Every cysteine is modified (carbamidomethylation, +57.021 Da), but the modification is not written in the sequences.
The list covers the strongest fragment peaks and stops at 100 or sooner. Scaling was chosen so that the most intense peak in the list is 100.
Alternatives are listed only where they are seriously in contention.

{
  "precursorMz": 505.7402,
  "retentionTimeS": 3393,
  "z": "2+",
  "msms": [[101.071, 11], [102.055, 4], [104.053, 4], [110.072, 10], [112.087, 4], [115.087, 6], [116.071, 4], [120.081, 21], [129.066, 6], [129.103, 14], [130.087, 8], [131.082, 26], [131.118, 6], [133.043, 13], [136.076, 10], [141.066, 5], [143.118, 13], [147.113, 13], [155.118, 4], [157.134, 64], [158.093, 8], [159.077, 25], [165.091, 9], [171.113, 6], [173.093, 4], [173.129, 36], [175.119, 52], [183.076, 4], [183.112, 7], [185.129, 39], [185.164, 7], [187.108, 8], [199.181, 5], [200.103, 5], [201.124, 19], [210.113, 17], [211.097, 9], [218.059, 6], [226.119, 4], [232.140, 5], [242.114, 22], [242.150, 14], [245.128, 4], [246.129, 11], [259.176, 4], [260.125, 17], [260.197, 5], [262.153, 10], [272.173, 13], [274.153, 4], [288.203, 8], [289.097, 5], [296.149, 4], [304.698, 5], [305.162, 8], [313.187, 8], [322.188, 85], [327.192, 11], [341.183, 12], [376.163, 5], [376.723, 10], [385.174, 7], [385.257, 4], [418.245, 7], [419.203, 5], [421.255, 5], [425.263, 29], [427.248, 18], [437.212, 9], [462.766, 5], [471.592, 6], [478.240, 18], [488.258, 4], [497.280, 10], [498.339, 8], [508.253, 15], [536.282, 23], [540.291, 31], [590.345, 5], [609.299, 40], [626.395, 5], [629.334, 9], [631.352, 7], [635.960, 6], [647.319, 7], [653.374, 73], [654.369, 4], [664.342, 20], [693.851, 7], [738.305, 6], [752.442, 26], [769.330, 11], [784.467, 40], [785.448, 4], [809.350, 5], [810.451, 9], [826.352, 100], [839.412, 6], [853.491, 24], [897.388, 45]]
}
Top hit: LAGCTADFR [99%]
Modifications: only the fixed ones | Theoretical neutral mass: 1009.4651 Da | Source protein: Vesicular integral-membrane protein VIP36 (LMAN2, Q12907) | Position in protein: 199-207 | Residues whose order the peaks leave open: none
Explained peaks:
imm R-NH3: 112.087
imm F: 120.081
imm C(cam): 133.043
a2: 157.134
y1-NH3: 158.093
y1: 175.119
b2: 185.129
b3: 242.150
internal AGC: 289.097
y5-H2O^2+: 296.149
y2-NH3: 305.162
y2: 322.188
y6-H2O^2+: 376.163
y3-H2O: 419.203
y3: 437.212
y4: 508.253
y5: 609.299
y6: 769.330
y7: 826.352
y8: 897.388

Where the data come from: The sample material stems from Homo sapiens. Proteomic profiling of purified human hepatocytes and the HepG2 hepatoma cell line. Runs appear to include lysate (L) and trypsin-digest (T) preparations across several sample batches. Sample conditions: method: Q Exactive, LC-MS/MS. Fragmentation | HCD.